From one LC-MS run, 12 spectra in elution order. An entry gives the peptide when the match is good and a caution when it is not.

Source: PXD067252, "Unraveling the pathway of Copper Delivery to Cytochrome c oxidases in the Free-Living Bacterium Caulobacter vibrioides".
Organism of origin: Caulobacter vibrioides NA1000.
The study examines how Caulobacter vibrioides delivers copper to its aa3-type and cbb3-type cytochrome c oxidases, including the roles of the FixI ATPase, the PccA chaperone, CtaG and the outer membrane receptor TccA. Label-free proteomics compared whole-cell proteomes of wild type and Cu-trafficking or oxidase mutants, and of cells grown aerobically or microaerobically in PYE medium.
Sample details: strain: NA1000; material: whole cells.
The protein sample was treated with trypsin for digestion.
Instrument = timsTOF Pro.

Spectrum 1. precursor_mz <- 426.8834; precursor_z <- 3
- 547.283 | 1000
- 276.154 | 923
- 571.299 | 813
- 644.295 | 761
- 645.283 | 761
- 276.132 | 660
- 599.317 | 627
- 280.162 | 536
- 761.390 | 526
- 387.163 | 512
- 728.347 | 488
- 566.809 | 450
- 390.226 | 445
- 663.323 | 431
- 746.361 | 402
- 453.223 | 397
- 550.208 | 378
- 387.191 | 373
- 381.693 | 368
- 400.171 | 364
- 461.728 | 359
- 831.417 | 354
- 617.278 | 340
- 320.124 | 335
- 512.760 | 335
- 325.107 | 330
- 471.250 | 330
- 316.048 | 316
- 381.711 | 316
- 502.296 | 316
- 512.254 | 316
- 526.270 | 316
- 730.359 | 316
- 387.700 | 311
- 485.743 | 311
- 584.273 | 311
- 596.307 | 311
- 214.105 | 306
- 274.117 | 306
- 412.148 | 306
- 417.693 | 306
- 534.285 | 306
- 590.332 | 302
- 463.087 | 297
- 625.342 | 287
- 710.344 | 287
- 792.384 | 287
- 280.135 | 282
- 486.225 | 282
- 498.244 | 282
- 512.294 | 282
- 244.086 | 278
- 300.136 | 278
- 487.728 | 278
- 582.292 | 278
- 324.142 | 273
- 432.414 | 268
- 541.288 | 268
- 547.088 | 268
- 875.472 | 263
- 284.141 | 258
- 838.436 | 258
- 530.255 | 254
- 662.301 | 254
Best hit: M(ox)KEIVDRDEK (prob. 95%)
Marked peaks:
- 276.13: b2
- 276.15: y2
- 387.16: b3-18
- 486.23: internal-VDRD
- 530.26: y4-17
- 547.28: y4
- 599.32: b5-18
- 644.30: y5-18
- 645.28: y5-17
- 662.30: y5
- 761.39: y6

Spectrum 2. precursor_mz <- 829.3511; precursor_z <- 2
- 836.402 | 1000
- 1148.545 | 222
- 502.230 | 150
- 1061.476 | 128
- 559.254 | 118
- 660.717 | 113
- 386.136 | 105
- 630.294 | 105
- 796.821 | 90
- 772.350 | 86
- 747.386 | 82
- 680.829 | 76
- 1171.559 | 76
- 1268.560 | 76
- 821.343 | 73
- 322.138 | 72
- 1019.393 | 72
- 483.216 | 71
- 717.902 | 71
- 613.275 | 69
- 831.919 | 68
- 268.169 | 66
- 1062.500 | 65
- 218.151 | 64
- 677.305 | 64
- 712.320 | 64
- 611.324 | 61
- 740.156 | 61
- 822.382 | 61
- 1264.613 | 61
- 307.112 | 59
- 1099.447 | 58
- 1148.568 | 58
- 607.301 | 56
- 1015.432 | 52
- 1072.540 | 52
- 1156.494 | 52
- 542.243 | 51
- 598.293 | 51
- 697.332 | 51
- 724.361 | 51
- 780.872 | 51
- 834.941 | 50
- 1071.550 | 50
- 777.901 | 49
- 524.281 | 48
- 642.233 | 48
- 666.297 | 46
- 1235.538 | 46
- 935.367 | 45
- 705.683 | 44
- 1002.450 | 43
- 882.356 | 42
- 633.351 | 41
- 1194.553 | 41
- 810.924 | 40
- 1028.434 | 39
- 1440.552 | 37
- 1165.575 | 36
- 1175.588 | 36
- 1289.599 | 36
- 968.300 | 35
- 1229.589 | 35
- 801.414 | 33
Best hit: SM(ox)APVGAGASM(ox)ADMMAK (prob. 80%) / SM(ox)APVGAGASMADMM(ox)AK (prob. 5%) / other (prob. 15%)
These differ only in where the modification sits.
Marked peaks for the leading candidate:
- 218.15: y2
- 502.23: b5
- 559.25: b6
- 630.29: b7
- 666.30: y6
- 712.32: y15^2
- 882.36: y8-18
- 1028.43: y10
- 1099.45: y11
- 1156.49: y12
- 1440.55: b15

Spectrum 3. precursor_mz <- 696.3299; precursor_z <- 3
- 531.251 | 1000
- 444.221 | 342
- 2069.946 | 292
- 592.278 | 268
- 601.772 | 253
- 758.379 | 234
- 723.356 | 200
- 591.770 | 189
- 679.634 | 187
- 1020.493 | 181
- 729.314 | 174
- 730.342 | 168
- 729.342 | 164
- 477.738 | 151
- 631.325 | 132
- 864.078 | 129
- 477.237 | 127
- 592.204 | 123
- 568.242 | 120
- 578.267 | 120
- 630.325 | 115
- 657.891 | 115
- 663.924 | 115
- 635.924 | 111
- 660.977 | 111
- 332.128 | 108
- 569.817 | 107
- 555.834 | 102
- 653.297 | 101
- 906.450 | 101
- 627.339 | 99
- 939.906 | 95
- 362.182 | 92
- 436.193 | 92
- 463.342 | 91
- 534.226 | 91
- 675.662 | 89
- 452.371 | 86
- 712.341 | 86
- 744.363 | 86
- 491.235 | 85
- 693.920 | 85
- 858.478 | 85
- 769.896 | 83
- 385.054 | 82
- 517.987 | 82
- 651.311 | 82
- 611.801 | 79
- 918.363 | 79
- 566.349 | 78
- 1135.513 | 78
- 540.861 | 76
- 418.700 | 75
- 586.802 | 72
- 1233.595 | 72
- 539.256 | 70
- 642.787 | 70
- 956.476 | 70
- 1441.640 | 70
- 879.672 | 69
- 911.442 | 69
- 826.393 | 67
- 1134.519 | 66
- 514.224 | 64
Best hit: RVHASGDMVNDFQVSPDGR (prob. 99%)
Marked peaks:
- 362.18: b7^2
- 418.70: b8-18^2
- 444.22: y4
- 477.24: b9^2
- 477.74: b9^2 iso1
- 514.22: y5-17
- 531.25: y5
- 591.77: b11^2
- 592.28: b11^2 iso1
- 630.33: y6
- 723.36: b7
- 729.34: b13^2
- 758.38: y7
- 1020.49: y9
- 1134.52: y10
- 1135.51: y10 iso1
- 1233.60: y11

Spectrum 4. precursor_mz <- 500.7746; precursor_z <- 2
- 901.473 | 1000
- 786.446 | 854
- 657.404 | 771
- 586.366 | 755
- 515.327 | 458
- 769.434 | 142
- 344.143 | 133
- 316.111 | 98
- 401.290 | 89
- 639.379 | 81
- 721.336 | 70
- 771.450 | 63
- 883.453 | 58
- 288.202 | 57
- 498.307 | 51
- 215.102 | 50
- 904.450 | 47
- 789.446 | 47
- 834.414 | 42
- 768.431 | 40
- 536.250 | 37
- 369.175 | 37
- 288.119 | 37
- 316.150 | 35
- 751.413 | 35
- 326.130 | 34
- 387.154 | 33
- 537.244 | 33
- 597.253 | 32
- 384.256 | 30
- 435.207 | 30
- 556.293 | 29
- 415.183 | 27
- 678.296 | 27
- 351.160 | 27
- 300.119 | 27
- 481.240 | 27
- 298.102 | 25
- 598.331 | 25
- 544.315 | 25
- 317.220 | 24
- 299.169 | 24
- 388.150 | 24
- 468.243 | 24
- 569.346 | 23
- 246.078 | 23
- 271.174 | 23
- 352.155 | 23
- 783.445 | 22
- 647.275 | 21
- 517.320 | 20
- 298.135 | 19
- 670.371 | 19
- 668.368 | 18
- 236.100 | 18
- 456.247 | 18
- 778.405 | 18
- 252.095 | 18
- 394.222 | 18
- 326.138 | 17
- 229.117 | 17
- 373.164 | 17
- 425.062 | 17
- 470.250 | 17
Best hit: VDEAANLLR (prob. 99%)
Marked peaks:
- 215.10: b2
- 271.17: y2-17
- 288.20: y2
- 298.10: internal-DEA-18
- 299.17: internal-ANL
- 316.11: internal-DEA
- 316.15: a3
- 326.14: b3-18
- 344.14: b3
- 384.26: y3-17
- 387.15: internal-DEAA
- 401.29: y3
- 415.18: b4
- 498.31: y4-17
- 515.33: y4
- 569.35: y5-17
- 586.37: y5
- 657.40: y6
- 768.43: y7-18
- 786.45: y7
- 883.45: y8-18
- 901.47: y8

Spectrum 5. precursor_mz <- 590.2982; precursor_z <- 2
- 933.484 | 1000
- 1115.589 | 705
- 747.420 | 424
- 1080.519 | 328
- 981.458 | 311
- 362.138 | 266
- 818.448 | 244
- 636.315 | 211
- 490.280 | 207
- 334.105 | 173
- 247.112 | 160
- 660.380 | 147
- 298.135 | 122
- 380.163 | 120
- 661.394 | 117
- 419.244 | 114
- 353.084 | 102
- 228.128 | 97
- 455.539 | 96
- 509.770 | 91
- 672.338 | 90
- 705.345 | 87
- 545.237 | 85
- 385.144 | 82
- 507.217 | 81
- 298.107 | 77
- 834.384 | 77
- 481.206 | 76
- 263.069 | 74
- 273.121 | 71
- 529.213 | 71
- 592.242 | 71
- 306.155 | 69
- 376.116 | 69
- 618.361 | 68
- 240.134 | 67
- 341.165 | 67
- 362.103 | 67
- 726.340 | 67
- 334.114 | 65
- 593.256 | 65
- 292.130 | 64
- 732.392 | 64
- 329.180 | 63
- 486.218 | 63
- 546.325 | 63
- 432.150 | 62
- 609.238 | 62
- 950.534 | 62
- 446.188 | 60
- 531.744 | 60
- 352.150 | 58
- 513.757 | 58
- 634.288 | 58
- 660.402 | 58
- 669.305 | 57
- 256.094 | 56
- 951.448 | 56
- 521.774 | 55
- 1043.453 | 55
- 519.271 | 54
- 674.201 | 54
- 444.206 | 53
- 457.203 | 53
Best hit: VM(ox)DASAVALMR (prob. 99%)
Marked peaks:
- 247.11: b2
- 306.16: y2
- 329.18: internal-ASAV
- 334.11: internal-M(ox)DA
- 362.14: b3
- 419.24: y3
- 490.28: y4
- 660.38: y6
- 747.42: y7
- 818.45: y8
- 933.48: y9
- 1080.52: y10

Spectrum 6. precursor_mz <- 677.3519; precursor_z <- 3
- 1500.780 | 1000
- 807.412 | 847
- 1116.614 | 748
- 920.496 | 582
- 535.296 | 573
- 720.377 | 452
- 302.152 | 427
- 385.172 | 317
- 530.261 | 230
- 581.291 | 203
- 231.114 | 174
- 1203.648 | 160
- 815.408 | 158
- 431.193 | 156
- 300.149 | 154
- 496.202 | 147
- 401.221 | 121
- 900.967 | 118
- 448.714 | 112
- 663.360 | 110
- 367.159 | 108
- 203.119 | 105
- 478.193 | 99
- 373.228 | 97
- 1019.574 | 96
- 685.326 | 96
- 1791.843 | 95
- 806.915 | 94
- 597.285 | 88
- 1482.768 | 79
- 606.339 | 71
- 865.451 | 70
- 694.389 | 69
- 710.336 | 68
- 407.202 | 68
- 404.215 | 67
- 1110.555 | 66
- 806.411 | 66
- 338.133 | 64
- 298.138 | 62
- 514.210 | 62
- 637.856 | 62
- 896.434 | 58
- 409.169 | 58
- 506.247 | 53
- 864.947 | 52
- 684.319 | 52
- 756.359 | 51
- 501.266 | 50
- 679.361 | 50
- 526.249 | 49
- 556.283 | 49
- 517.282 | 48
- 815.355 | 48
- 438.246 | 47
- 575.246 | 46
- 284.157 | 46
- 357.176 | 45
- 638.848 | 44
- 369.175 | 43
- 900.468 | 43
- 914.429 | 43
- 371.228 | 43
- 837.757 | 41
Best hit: MVAVEPEASPVLSGGAPGPHK (prob. 99%)
Marked peaks:
- 203.12: a2
- 231.11: b2
- 298.14: internal-PEA
- 302.15: b3
- 373.23: a4
- 385.17: internal-PEAS
- 401.22: b4
- 404.22: y9^2
- 438.25: y4
- 530.26: b5
- 535.30: y5
- 581.29: internal-PEASPV
- 606.34: y6
- 637.86: y14^2
- 663.36: y7
- 720.38: y8
- 756.36: b7
- 806.41: y17-18^2
- 806.92: y17-17^2
- 807.41: y9
- 815.41: y17^2
- 864.95: y18^2
- 865.45: y18^2 iso1
- 896.43: b9-18
- 900.47: y19^2
- 914.43: b9
- 920.50: y10
- 1019.57: y11
- 1110.56: b11
- 1116.61: y12
- 1203.65: y13
- 1482.77: y16-18
- 1500.78: y16

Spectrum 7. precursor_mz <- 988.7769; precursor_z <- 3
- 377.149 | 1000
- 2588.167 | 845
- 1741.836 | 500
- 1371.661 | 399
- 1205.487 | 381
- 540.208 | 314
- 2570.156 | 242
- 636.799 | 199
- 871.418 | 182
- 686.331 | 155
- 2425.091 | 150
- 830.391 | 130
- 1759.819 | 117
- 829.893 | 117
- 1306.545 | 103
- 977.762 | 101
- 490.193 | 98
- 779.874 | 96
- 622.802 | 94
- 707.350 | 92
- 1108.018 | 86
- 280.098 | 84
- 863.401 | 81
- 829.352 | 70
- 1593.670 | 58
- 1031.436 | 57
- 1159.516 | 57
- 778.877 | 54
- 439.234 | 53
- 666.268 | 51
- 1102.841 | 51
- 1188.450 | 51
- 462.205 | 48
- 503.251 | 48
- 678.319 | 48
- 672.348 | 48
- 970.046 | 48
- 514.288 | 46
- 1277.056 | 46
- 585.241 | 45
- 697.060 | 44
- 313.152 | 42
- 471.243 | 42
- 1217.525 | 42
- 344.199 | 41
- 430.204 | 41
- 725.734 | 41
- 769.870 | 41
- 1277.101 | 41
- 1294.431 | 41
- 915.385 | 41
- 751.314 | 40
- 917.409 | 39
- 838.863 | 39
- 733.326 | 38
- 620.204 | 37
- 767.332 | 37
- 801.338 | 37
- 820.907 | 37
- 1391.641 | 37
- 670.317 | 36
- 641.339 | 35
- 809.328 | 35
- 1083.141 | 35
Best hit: TC(cam)DIKDPSQNIVWTTPEGGGGPNYPNM(ox) (prob. 90%)
Marked peaks:
- 280.10: y2
- 313.15: y3-64
- 377.15: y3
- 462.21: a4
- 490.19: b4
- 540.21: y4
- 636.80: b11^2
- 686.33: b12^2
- 733.33: b6
- 751.31: y6
- 829.89: b14^2
- 830.39: b14^2 iso1
- 871.42: b15-18^2
- 917.41: b8
- 1159.52: b10
- 1188.45: y12-17
- 1205.49: y12
- 1306.55: y13
- 1371.66: b12
- 1391.64: b26-17^2
- 1593.67: y15
- 1741.84: b15-18
- 1759.82: b15
- 2425.09: b23
- 2570.16: b24-18
- 2588.17: b24

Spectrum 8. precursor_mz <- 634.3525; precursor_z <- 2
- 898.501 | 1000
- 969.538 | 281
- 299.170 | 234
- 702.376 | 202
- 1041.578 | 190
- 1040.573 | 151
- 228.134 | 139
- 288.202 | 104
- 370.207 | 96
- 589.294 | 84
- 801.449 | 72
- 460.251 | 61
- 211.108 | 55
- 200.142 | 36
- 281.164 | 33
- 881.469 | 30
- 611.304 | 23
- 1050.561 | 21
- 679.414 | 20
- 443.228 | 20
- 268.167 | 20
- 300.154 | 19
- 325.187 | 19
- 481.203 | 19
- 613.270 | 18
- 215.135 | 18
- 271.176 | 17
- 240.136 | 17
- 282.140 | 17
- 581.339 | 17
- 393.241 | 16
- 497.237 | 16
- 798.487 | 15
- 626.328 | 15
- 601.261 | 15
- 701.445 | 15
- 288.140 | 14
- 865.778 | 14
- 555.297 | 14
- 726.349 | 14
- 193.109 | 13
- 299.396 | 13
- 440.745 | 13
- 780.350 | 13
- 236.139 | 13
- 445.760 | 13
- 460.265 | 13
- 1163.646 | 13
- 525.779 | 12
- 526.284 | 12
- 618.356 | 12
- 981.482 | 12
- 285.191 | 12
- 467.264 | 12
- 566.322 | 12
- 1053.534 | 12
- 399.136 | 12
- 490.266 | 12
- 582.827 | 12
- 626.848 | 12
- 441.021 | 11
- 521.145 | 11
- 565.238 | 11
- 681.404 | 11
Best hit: NLAAPVLEGDLR (prob. 99%)
Marked peaks:
- 200.14: a2
- 211.11: b2-17
- 228.13: b2
- 240.14: internal-AAP
- 268.17: internal-APV
- 271.18: a3
- 281.16: b3-18
- 282.14: b3-17
- 288.20: y2
- 299.17: b3
- 300.15: internal-LEG
- 370.21: b4
- 440.75: y8-18^2
- 443.23: y4-17
- 460.25: y4
- 467.26: b5
- 566.32: b6
- 589.29: y5
- 611.30: internal-PVLEGD
- 679.41: b7
- 702.38: y6
- 801.45: y7
- 881.47: y8-17
- 898.50: y8
- 969.54: y9
- 1040.57: y10
- 1041.58: y10 iso1

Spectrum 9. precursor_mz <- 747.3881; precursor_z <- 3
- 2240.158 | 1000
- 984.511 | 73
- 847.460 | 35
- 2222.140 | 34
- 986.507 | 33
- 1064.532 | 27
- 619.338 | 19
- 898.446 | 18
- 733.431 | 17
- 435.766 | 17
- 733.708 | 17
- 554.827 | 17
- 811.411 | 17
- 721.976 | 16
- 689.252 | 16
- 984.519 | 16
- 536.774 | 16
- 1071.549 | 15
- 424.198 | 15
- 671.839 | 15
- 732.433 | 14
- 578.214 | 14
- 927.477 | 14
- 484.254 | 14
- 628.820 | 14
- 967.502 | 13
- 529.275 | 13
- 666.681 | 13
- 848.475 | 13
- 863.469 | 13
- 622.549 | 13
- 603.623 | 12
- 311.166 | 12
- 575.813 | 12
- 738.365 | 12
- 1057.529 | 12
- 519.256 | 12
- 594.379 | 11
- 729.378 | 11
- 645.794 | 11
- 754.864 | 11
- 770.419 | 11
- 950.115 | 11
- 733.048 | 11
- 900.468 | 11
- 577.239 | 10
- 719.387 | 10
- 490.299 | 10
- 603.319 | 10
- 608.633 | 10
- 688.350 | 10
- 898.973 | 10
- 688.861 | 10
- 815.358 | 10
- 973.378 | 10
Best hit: IEALRAEDSALSHDLETLTR (prob. 90%)
Marked peaks:
- 484.25: b9-18^2
- 490.30: y4
- 619.34: y5
- 628.82: b12^2
- 666.68: y18^3
- 671.84: y12^2
- 688.35: b13-18^2
- 729.38: y13^2
- 732.43: y6
- 754.86: b14^2
- 811.41: b15^2
- 847.46: y7
- 898.45: b8
- 967.50: b9-18
- 984.51: y8
- 1071.55: y9
- 2240.16: precursor

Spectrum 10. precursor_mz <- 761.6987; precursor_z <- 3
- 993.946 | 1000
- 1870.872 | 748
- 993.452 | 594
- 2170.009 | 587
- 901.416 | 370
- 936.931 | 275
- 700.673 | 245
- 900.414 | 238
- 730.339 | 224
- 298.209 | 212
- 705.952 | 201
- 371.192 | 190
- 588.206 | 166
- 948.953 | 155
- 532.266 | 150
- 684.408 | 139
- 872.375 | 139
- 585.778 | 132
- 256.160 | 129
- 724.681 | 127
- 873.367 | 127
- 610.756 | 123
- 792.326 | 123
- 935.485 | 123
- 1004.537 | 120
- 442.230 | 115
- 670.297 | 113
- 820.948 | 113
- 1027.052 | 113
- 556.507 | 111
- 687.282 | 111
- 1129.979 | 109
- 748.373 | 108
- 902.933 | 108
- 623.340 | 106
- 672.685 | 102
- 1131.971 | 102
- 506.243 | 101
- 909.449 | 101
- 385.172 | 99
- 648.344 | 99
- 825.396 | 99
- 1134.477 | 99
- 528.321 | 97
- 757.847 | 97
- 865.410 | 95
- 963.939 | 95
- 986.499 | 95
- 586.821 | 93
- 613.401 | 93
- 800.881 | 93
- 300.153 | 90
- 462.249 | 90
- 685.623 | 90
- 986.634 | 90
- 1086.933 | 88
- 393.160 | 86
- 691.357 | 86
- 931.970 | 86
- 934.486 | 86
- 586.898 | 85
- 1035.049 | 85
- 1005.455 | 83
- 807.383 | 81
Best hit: LAIDAADVGTWDHDLETGEVR (prob. 90%)
Marked peaks:
- 298.21: b3
- 371.19: internal-AIDA
- 585.78: y10^2
- 670.30: y11-17^2
- 757.85: y13^2
- 807.38: y14^2
- 900.41: y16^2
- 901.42: y8-17
- 993.45: y18^2
- 993.95: y18^2 iso1
- 1005.46: b19^2
- 1870.87: y17
- 2170.01: y20

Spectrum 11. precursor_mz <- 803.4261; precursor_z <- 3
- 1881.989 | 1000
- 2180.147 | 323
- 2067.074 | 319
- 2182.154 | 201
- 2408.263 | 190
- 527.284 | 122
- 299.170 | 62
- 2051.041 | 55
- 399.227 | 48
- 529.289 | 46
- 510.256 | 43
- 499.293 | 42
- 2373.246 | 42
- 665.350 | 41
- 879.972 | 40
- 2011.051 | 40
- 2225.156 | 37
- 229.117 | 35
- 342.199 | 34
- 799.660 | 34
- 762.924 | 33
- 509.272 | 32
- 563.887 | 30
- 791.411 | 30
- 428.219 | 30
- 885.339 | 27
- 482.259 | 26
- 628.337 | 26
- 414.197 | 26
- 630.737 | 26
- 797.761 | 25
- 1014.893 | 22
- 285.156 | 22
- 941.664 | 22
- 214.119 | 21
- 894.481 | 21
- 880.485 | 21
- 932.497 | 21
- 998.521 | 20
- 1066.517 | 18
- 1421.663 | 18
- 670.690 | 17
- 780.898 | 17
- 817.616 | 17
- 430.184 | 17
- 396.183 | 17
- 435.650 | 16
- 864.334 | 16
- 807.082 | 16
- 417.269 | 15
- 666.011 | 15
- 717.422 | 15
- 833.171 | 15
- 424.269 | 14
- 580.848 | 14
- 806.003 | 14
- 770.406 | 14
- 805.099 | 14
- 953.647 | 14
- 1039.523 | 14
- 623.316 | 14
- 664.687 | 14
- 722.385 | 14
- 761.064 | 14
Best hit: VELGQPGGFYLRPGIGLAYTDGK (prob. 60%) / other (prob. 40%)
Marked peaks:
- 229.12: b2
- 299.17: internal-LGQ
- 342.20: b3
- 399.23: b4
- 424.27: internal-LRPG
- 509.27: b5-18
- 510.26: b5-17
- 527.28: b5
- 770.41: y22^3
- 797.76: precursor-17^3
- 932.50: y18-18^2
- 1881.99: y18
- 2067.07: y20
- 2180.15: y21
- 2408.26: precursor

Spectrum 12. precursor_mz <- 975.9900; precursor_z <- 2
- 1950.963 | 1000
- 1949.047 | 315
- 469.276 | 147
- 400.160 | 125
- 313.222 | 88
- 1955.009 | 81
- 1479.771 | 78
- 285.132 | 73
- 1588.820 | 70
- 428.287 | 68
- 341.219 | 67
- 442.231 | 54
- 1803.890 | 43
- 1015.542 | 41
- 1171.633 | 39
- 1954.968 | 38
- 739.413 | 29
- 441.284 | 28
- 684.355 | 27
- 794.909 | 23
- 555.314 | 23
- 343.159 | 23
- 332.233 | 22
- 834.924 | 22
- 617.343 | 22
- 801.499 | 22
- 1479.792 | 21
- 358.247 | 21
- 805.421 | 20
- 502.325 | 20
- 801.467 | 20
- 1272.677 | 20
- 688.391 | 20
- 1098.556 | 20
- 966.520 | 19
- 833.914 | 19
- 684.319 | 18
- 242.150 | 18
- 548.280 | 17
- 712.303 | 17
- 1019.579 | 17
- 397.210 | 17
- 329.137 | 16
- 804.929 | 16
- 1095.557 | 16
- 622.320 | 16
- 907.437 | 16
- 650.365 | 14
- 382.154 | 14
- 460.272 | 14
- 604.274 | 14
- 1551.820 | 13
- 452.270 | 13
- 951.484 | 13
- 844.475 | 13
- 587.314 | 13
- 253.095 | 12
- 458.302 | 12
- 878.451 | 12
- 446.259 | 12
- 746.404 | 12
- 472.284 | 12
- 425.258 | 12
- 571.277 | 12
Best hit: FHDPSGAGYAFLADEILK (prob. 90%)
Marked peaks:
- 285.13: b2
- 382.15: b3-18
- 400.16: b3
- 502.33: y4
- 617.34: y5
- 684.36: y13^2
- 688.39: y6
- 712.30: b7
- 801.47: y7
- 833.91: y16^2
- 1019.58: y9
- 1551.82: y15
- 1803.89: y17
- 1950.96: precursor